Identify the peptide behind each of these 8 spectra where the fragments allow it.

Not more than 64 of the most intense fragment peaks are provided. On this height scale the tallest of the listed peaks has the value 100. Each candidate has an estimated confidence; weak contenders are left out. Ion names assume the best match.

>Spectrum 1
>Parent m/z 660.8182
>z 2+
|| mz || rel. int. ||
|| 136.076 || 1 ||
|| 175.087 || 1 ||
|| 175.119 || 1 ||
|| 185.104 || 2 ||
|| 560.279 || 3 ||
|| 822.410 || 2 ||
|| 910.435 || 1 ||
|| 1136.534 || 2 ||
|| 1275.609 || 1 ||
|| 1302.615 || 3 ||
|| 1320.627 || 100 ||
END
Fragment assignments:
y1	175.119
y10	910.435
y12	1136.534
b1	185.104
p	1320.627
immonium Y	136.076
Likeliest peptide: (fo)-RPESGLGSGYGGR (weak)

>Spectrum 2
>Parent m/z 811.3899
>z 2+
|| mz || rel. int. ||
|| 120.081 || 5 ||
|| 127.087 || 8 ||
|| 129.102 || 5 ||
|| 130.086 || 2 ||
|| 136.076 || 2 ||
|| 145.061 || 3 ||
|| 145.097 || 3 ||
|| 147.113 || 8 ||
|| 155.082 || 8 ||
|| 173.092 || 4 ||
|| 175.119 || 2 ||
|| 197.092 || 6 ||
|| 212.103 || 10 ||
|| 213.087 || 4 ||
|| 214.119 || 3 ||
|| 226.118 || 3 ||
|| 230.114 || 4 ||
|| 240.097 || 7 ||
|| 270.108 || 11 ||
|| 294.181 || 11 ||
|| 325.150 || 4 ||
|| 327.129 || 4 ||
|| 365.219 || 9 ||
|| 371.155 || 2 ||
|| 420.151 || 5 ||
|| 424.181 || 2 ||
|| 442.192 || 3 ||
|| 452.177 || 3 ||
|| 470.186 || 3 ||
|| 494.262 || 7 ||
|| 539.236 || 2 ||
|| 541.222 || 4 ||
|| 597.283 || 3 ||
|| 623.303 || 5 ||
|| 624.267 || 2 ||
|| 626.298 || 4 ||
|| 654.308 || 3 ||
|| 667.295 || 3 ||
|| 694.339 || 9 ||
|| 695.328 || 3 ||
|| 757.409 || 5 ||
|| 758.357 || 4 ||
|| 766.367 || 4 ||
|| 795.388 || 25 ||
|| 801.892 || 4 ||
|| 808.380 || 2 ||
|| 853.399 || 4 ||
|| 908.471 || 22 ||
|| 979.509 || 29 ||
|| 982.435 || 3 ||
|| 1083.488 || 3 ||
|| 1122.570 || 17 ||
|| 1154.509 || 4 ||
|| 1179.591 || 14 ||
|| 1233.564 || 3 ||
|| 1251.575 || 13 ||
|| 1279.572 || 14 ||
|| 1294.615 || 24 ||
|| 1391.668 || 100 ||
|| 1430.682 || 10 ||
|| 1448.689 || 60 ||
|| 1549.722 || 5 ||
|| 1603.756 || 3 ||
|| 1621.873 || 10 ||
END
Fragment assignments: none made
Likeliest peptide: no reliable match

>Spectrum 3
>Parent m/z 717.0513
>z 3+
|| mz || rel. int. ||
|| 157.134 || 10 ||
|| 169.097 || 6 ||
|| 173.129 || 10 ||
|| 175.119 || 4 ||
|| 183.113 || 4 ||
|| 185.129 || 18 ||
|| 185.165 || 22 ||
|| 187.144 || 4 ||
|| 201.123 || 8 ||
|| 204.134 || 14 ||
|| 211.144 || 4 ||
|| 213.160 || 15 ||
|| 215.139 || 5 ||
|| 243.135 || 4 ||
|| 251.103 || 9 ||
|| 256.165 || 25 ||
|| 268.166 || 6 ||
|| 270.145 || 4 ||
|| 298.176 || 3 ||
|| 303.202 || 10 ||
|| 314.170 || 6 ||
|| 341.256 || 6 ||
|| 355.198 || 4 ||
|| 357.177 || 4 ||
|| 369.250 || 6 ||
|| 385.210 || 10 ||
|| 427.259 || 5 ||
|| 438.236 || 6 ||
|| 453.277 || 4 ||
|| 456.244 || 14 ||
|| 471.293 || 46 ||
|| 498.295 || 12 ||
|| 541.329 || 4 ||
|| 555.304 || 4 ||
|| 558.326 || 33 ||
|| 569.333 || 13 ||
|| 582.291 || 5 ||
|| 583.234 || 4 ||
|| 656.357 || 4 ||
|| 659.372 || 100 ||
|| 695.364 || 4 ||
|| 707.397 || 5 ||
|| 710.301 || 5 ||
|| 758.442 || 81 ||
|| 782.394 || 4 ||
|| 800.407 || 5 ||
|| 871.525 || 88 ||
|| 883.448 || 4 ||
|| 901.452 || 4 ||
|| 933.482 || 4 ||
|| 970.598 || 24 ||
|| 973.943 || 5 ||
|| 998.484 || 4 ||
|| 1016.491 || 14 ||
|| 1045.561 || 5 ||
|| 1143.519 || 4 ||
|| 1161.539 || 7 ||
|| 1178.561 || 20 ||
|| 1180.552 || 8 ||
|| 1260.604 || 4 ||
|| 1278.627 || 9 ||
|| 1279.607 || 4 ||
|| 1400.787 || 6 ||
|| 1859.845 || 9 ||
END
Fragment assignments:
y2	204.134
y3	303.202
y5	471.293
y6	558.326
y7	659.372
y8	758.442
y9	871.525
y10	970.598
b2	185.129
b3	256.165
b4	369.250
b5	498.295
b6	569.333
b7	656.357
b9	800.407
b11	1016.491
b13	1278.627
y9-H2O++	427.259
b8-H2O	695.364
b10-H2O	883.448
b11-H2O	998.484
b12-H2O	1161.539
b13-H2O	1260.604
a2	157.134
a4	341.256
int PA	169.097
int VT-CO	173.129
int VT-H2O	183.113
int VL-CO	185.165
int VT	201.123
int VL	213.160
int LE-CO	215.139
int LE	243.135
int PAV	268.166
int ALE	314.170
int SPAV	355.198
int TSPA	357.177
int AALE	385.210
Likeliest peptide: LAALEASGSTN(deam)YVLVTSPAVGK (very strong)
Cleavages seen: 16 of 21

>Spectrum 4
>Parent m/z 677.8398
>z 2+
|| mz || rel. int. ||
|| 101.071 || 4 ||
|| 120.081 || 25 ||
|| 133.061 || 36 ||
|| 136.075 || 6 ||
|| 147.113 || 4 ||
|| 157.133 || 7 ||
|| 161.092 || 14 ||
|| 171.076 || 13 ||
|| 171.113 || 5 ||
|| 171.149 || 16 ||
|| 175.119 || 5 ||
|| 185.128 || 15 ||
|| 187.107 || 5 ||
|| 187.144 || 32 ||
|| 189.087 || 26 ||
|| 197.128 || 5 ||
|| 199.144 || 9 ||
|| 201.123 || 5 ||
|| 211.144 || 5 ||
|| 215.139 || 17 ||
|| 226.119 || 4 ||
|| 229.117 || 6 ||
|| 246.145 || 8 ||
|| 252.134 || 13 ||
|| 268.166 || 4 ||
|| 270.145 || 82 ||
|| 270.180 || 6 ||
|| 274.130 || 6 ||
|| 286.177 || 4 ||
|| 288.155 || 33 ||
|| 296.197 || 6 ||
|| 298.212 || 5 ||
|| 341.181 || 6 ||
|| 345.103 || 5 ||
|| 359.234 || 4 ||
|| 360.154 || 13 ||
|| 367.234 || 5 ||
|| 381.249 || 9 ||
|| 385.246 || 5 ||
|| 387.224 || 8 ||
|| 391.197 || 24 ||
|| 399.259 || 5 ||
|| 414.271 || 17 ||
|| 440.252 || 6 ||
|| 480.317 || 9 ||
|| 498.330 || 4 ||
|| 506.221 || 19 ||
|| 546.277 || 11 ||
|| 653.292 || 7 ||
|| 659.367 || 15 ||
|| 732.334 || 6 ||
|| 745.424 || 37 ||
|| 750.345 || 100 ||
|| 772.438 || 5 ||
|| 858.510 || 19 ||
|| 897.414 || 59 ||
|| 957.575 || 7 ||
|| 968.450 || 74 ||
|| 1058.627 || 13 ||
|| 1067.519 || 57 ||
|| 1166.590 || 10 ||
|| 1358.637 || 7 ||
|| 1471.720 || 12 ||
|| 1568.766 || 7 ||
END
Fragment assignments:
y1	147.113
y3	391.197
y4	506.221
y5	653.292
y6	750.345
y7	897.414
y8	968.450
y9	1067.519
y10	1166.590
b2	189.087
b3	288.155
b4	387.224
y2-H2O	226.119
y6-H2O	732.334
b2-H2O	171.076
b3-H2O	270.145
b5-H2O	440.252
a2	161.092
int VA	171.113
int VV-CO	171.149
int SV	187.107
int VV	199.144
int SVV-H2O	268.166
int VVA	270.180
int SVV	286.177
int PFD	360.154
immonium F	120.081
Likeliest peptide: TSVVAFPFDFD(-h2o)K (strong)
Cleavages seen: 9 of 11

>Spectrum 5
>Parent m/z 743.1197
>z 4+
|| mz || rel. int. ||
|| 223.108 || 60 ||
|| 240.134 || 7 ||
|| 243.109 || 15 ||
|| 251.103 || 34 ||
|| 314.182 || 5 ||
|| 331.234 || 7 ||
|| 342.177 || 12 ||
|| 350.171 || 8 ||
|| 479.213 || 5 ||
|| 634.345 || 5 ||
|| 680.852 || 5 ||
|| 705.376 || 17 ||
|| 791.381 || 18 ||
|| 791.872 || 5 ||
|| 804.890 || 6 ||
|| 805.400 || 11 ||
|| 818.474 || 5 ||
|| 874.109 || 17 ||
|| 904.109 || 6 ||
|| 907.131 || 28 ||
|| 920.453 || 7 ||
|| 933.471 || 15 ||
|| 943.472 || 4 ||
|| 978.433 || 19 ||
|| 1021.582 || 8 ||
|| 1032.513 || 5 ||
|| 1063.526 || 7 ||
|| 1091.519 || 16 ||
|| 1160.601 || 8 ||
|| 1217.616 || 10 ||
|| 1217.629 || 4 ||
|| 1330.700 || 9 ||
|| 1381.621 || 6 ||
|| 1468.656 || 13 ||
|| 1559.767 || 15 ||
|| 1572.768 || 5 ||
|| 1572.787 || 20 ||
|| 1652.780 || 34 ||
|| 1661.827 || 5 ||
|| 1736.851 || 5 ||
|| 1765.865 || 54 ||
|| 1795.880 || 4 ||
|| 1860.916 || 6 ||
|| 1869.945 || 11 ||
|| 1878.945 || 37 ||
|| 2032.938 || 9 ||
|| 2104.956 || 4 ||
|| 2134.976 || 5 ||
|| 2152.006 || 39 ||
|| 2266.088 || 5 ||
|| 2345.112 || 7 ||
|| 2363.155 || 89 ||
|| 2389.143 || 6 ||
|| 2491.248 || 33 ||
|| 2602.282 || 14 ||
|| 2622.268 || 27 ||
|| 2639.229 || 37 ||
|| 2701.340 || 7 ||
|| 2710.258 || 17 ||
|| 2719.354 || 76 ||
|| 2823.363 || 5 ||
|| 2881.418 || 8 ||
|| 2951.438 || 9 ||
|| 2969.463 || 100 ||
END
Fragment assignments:
y3	331.234
y6	634.345
y7	705.376
y13	1381.621
y14	1468.656
y15++	791.381
y16	1652.780
y17	1765.865
y18	1878.945
y21	2266.088
y22	2363.155
y23	2491.248
y24+++	874.109
y25	2719.354
y25+++	907.131
b2	251.103
b3	350.171
b4	479.213
b8	978.433
b9	1091.519
b19	2152.006
b24	2639.229
b25	2710.258
b26	2823.363
y18-H2O	1860.916
y24-H2O	2602.282
y25-H2O	2701.340
b19-NH3	2134.976
a2	223.108
a9	1063.526
p	2969.463
int NQ	243.109
Likeliest peptide: SYVEKPNC(cam)IILAISPANQDIATSDAIK + a calcium ion in place of two protons (+37.947 Da) (site open) (strong)
Protein's organism: Arabidopsis thaliana

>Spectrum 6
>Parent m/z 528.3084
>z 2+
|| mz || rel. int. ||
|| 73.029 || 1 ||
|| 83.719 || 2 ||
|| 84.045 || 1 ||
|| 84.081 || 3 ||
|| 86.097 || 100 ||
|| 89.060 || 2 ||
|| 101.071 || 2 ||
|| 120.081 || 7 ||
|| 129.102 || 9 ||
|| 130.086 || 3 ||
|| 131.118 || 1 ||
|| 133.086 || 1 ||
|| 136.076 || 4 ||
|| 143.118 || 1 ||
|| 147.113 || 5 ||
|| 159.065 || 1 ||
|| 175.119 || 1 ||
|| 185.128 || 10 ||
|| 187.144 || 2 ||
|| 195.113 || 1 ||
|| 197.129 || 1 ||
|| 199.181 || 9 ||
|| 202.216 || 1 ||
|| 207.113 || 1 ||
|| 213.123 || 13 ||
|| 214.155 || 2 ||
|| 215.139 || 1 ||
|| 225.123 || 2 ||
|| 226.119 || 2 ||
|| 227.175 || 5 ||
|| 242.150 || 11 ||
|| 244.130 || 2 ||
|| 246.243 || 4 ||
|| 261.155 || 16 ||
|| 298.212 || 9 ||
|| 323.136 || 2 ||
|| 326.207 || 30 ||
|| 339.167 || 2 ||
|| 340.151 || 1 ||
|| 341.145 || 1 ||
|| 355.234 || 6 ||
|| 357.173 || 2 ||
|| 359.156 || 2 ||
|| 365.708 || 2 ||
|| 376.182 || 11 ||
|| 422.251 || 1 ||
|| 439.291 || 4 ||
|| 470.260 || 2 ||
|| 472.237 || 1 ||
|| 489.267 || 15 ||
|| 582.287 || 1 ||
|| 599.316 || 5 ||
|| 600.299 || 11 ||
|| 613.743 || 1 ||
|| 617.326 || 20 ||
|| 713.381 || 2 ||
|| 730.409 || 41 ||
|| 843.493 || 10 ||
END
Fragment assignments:
y1	147.113
y2	261.155
y3	376.182
y4	489.267
y5	617.326
y6	730.409
y6++	365.708
y7	843.493
y7++	422.251
b2	213.123
b3	326.207
b4	439.291
y1-H2O	129.102
y1-NH3	130.086
y2-NH3	244.130
y3-NH3	359.156
y4-NH3	472.237
y5-H2O	599.316
y5-NH3	600.299
y6-NH3	713.381
b2-H2O	195.113
a2	185.128
a3	298.212
int II-CO	199.181
int LQ-CO	214.155
int II	227.175
int LQ	242.150
int ILQ	355.234
int LQID	470.260
immonium Q-NH3	84.045
immonium K-NH3	84.081
immonium L/I	86.097
immonium Q	101.071
Likeliest peptide: (fo)-AIILQIDNK (strong)
Cleavages seen: 7 of 8

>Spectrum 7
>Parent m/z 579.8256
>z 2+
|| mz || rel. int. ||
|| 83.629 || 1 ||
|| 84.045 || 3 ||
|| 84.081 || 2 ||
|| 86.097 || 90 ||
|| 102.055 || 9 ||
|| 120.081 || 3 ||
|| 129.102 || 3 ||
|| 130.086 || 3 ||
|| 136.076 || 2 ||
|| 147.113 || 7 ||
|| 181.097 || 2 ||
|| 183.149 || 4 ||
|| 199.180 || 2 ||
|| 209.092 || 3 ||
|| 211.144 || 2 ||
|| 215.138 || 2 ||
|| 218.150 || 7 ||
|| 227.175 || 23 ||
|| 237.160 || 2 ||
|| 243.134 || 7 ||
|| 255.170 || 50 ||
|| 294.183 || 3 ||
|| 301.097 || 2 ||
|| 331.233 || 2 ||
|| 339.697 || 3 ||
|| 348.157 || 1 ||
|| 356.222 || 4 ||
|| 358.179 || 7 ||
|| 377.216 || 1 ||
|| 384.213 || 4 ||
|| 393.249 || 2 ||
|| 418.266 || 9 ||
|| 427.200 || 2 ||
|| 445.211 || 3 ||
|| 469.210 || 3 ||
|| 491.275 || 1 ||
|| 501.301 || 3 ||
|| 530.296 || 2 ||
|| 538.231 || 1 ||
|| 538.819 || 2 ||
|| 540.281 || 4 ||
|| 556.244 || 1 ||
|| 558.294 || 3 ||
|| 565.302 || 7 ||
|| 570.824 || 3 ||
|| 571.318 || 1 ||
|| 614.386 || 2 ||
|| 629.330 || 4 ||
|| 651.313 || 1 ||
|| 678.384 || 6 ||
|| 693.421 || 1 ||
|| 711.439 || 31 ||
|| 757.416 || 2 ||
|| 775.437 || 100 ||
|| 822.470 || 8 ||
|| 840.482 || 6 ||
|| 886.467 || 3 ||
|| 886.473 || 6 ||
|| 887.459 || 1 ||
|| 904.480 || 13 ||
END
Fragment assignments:
y1	147.113
y2	218.150
y3	331.233
y4	418.266
y5	565.302
y6	678.384
y6++	339.697
y7	775.437
y8	904.480
b2	255.170
b3	384.213
y1-H2O	129.102
y1-NH3	130.086
y5-CH4SO	501.301
y6-CH4SO	614.386
y7-CH4SO	711.439
y8-CH4SO	840.482
y8-H2O	886.473
y8-NH3	887.459
b2-H2O	237.160
a2	227.175
p-H2O++	570.824
p-NH3++	571.318
int PL-CO	183.149
int PL	211.144
int IE-CO	215.138
int IE	243.134
int LM(ox)S	348.157
int PLM(ox)	358.179
int PLM(ox)S	445.211
int PLM(ox)SL	558.294
int PLM(ox)SLA	629.330
immonium E-H2O	84.045
immonium K-NH3	84.081
immonium L/I	86.097
immonium E	102.055
Likeliest peptide: (fo)-LIEPLM(ox)SLAK (moderate)

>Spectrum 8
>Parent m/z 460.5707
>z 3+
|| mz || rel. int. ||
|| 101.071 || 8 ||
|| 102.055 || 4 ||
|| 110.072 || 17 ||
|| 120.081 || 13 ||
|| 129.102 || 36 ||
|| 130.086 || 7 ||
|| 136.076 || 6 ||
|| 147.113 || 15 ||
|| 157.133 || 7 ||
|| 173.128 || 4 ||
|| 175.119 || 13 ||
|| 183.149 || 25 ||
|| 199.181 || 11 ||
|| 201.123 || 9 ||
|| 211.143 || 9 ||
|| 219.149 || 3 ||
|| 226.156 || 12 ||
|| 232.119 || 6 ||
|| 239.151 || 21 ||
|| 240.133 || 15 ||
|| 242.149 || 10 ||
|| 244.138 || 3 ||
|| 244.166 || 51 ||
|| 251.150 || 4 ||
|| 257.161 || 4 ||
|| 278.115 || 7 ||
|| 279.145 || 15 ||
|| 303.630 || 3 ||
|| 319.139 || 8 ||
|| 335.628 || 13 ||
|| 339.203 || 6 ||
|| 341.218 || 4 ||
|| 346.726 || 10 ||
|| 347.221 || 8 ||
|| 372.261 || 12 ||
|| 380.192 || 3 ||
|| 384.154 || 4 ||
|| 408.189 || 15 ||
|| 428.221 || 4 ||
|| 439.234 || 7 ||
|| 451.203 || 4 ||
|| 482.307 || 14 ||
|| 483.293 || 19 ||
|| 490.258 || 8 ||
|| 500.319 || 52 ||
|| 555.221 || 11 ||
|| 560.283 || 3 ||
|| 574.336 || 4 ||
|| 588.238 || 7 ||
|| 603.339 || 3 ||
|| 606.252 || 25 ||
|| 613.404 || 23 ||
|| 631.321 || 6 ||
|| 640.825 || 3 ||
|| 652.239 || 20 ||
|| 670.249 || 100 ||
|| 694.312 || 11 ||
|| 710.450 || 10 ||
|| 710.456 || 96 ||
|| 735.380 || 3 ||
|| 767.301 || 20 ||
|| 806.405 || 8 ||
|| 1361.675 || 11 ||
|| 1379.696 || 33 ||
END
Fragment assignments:
y1	147.113
y2	244.166
y3	372.261
y4	500.319
y5	613.404
y6	710.456
b2	279.145
b3	408.189
b4	555.221
b4++	278.115
b5	670.249
b5++	335.628
b6	767.301
b6++	384.154
y1-H2O	129.102
y1-NH3	130.086
y2-H2O	226.156
y4-H2O	482.307
y4-NH3	483.293
y4-NH3++	242.149
y6-NH3++	347.221
b5-CH4SO	606.252
b5-H2O	652.239
a2	251.150
a3	380.192
p	1379.696
int PL-CO	183.149
int PL	211.143
int QK	257.161
int PLQ	339.203
immonium Q	101.071
immonium E	102.055
immonium H	110.072
Likeliest peptide: (fo)-LHEM(ox)DPLQKPK (strong)
Cleavages seen: 9 of 10

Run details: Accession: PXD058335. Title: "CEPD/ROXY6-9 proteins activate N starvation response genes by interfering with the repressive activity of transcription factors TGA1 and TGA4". In terms of species, the sample is from Arabidopsis thaliana. Digestion of the proteins employed trypsin. Acquisition was done on Q Exactive HF. Where isotope peaks gave a fragment's charge, it was converted to its singly charged m/z.